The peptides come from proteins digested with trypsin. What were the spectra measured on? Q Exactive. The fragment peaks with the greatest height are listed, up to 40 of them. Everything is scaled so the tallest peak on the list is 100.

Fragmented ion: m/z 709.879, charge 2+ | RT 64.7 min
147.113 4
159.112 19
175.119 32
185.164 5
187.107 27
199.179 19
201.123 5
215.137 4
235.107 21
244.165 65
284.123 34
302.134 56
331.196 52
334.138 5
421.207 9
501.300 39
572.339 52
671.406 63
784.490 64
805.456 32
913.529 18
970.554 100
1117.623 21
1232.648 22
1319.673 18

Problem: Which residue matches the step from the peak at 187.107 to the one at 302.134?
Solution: Measured gap 115.027 versus residue mass 115.027: a match to aspartate (D).

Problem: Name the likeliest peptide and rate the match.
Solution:
- VSDFGEIVAGLSPK [99%]

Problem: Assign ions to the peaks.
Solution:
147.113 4 y1
159.112 19 a2
175.119 32 ?
185.164 5 ?
187.107 27 b2
199.179 19 ?
201.123 5 LS internal
215.137 4 ?
235.107 21 ?
244.165 65 y2
284.123 34 b3-H2O
302.134 56 b3
331.196 52 y3
334.138 5 FGE internal
421.207 9 ?
501.300 39 y5
572.339 52 y6
671.406 63 y7
784.490 64 y8
805.456 32 ?
913.529 18 y9
970.554 100 y10
1117.623 21 y11
1232.648 22 y12
1319.673 18 y13